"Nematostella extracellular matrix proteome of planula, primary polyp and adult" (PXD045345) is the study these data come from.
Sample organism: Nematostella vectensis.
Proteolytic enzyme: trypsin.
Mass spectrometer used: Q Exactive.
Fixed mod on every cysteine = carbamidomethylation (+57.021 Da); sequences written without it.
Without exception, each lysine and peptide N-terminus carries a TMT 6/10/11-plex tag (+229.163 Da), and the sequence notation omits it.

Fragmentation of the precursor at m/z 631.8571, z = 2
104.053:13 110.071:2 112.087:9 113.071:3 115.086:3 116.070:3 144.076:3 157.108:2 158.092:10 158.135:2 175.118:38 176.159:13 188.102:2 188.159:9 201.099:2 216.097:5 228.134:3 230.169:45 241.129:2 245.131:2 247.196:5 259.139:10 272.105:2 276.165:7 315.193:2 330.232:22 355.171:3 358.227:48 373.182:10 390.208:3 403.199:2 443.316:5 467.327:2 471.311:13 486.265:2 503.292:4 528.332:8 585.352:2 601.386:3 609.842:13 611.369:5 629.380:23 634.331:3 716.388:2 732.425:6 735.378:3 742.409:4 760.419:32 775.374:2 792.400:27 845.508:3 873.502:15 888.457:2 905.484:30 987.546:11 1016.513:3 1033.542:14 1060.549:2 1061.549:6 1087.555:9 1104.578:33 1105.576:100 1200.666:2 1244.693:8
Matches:
1) QIGTMLNTR (confidence 0.99)
PTMs: only the fixed ones
Mass error: -1.5 ppm
Explained intensity: 63%
Backbone bonds with an ion: 8 of 8
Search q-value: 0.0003
From protein: Vesicle-fusing ATPase (NEMVEDRAFT_v1g171134, A7SJ74)
Protein positions: 271-279
Taxon: Nematostella vectensis
Observed mass: 1261.700 Da
Peak assignments:
104.053 13 M immonium
110.071 2 ?
112.087 9 R-NH3 immonium
113.071 3 ?
115.086 3 ?
116.070 3 ?
144.076 3 ?
157.108 2 y1-H2O+
158.092 10 y1-NH3+
158.135 2 ?
175.118 38 y1+
176.159 13 ?
188.102 2 NT-CO internal
188.159 9 ?
201.099 2 ?
216.097 5 NT internal
228.134 3 LN internal
230.169 45 tag ion
241.129 2 ?
245.131 2 ML internal
247.196 5 ?
259.139 10 y2-NH3+
272.105 2 ?
276.165 7 y2+
315.193 2 ?
330.232 22 a1+
355.171 3 ?
358.227 48 b1+
373.182 10 y3-NH3+
390.208 3 y3+
403.199 2 IGTM internal
443.316 5 a2+
467.327 2 ?
471.311 13 b2+
486.265 2 y4-NH3+
503.292 4 y4+
528.332 8 b3+
585.352 2 ?
601.386 3 a4+
609.842 13 ?
611.369 5 b4-H2O+
629.380 23 b4+
634.331 3 y5+
716.388 2 ?
732.425 6 a5+
735.378 3 y6+
742.409 4 b5-H2O+
760.419 32 b5+
775.374 2 y7-NH3+
792.400 27 y7+
845.508 3 a6+
873.502 15 b6+
888.457 2 y8-NH3+
905.484 30 y8+
987.546 11 b7+
1016.513 3 ?
1033.542 14 ?
1060.549 2 ?
1061.549 6 ?
1087.555 9 ?
1104.578 33 ?
1105.576 100 ?
1200.666 2 ?
1244.693 8 ?